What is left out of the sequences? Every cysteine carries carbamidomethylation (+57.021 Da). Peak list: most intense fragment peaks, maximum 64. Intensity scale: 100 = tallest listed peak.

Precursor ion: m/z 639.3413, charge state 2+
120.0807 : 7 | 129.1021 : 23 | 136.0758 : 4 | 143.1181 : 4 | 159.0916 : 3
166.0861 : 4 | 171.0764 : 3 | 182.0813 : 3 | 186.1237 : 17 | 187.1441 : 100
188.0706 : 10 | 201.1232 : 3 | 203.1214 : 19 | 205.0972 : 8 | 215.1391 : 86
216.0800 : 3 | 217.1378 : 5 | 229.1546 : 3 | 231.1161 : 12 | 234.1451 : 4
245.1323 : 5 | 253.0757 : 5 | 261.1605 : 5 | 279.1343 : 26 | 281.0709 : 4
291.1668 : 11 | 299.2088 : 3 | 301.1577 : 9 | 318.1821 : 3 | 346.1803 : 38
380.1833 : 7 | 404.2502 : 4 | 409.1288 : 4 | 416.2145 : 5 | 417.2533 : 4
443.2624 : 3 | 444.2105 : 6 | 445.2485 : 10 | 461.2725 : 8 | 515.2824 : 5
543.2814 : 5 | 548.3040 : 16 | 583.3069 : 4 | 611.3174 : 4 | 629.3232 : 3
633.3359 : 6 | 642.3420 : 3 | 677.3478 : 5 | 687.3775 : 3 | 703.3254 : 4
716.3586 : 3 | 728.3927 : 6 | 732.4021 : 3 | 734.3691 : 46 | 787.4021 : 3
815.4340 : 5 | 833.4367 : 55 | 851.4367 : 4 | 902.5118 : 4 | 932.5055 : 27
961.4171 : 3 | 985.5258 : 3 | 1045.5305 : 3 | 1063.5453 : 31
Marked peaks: [(186.1237, "int(GK)"), (187.1441, "a2+"), (203.1214, "int(MV-CO)"), (215.1391, "b2+"), (217.1378, "int(LM-CO)"), (231.1161, "int(MV)"), (234.1451, "y2+"), (245.1323, "int(LM)"), (291.1668, "y3+"), (299.2088, "int(LGK)"), (318.1821, "a3+"), (346.1803, "b3+"), (404.2502, "y4+"), (417.2533, "a4+"), (443.2624, "y5-H2O+"), (445.2485, "b4+"), (461.2725, "y5+"), (548.3040, "y6+"), (677.3478, "y7+"), (716.3586, "y8-H2O+"), (734.3691, "y8+"), (815.4340, "y9-H2O+"), (833.4367, "y9+"), (932.5055, "y10+"), (1045.5305, "y11-H2O+"), (1063.5453, "y11+")]
Sequences that fit:
#1 TLMVVGESGLGKS (0.99)
Modified residues: none
Monoisotopic mass: 1276.6697 Da
Matched intensity: 72%
Backbone bonds with an ion: 10 of 12
Neutral mass: 1276.668 Da
Termini: one end was not made by the enzyme
Order not shown by the fragments: T1-L2, K12-S13

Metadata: Sample origin: Homo sapiens. Digested with chymotrypsin. The instrument in this experiment was Orbitrap Eclipse; ions were fragmented by HCD.